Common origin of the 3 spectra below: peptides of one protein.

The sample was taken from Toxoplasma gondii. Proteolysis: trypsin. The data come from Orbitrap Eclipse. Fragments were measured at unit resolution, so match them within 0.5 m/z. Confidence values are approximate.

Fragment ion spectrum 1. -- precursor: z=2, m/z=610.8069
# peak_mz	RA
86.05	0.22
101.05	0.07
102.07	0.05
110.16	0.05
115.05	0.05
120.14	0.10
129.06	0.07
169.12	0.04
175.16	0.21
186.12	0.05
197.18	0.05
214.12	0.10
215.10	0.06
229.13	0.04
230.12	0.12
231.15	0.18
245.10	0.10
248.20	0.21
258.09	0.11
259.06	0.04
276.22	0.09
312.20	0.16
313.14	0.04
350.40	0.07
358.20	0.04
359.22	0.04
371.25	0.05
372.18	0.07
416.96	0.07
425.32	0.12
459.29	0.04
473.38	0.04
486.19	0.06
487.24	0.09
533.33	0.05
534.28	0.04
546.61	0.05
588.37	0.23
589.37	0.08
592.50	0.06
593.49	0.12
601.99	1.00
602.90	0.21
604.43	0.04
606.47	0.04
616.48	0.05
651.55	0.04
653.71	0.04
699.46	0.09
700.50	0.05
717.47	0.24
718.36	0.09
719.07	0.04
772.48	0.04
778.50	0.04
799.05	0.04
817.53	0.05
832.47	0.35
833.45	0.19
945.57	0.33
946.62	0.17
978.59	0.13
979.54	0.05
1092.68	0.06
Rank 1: QFLDEYIHR
Reliability: 99%
Labelled peaks: Imm-L/I (86.05) | a1 (101.05) | Imm-H (110.16) | Imm-F (120.14) | y1 (175.16) | a2 (248.20) | b2-H2O (258.09) | b2 (276.22) | y2 (312.20) | b3-H2O (371.25) | b3-NH3 (372.18) | y3 (425.32) | y7(2+) (473.38) | b4-NH3 (487.24) | y4 (588.37) | y4+i (589.37) | p-H2O(2+) (601.99) | y5-H2O (699.46) | y5 (717.47) | y5+i (718.36) | b6-H2O (778.50) | y6 (832.47) | y6+i (833.45) | y7 (945.57) | y7+i (946.62) | y8 (1092.68)

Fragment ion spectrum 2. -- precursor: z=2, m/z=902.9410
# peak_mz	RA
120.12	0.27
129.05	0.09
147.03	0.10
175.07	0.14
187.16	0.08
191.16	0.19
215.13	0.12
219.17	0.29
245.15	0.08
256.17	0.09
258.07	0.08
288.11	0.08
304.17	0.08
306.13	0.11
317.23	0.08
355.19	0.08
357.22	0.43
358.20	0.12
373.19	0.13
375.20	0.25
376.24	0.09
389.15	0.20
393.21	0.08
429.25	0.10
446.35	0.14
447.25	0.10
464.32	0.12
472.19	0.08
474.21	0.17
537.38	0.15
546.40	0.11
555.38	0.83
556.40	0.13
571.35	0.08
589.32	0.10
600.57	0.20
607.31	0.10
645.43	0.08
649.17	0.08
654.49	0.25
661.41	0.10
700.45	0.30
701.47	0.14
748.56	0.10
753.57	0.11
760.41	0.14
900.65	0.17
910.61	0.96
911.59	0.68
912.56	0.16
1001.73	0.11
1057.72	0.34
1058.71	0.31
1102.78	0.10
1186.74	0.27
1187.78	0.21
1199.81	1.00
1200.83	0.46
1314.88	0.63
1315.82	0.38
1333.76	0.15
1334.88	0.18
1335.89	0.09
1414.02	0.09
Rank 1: VDEQFEFPLPAVEER
Reliability: 99%
Labelled peaks: Imm-F (120.12) | y1 (175.07) | a2 (187.16) | b2 (215.13) | y2 (304.17) | b4 (472.19) | y6 (700.45) | y6+i (701.47) | b6 (748.56) | y8 (910.61) | y8+i (911.59) | y9 (1057.72) | y10 (1186.74) | y10+i (1187.78) | y11 (1333.76)

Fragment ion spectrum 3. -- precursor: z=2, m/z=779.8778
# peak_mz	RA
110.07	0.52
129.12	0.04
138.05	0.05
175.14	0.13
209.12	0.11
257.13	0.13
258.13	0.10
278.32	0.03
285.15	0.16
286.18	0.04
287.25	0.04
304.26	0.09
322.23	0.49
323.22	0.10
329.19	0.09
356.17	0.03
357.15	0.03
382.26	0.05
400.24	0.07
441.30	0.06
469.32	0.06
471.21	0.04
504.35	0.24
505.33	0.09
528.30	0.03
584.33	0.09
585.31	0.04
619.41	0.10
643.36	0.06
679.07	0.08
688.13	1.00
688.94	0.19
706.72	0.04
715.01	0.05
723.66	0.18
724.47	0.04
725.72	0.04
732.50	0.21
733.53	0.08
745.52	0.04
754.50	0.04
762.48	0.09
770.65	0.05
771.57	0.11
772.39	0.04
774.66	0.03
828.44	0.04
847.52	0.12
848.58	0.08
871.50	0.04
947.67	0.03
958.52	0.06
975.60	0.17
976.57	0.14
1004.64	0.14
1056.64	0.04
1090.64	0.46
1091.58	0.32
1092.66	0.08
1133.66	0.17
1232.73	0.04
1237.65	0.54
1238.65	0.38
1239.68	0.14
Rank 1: LAHFDQDIDTVER
Reliability: 99%
Labelled peaks: Imm-H (110.07) | y1 (175.14) | y2 or b3-H2O (304.26) | b3 (322.23) | a4 (441.30) | b4 (469.32) | y4 (504.35) | y4+i (505.33) | b9(2+) (528.30) | b5 (584.33) | b5+i (585.31) | y5 (619.41) | y11-H2O(2+) (679.07) | y11(2+) (688.13) | y12(2+) (723.66) | y6 (732.50) | y6+i (733.53) | y7 (847.52) | y7+i (848.58) | y8-NH3 (958.52) | y8 (975.60) | y9 (1090.64) | y9+i (1091.58) | y10 (1237.65) | y10+i (1238.65)

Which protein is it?
ATPase, AAA family protein (TGME49_234420, A0A125YNK2).

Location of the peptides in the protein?
VDEQFEFPLPAVEER (464-478), QFLDEYIHR (484-492), LAHFDQDIDTVER (558-570).

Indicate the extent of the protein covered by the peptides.
37 of 588 residues, which is 6%.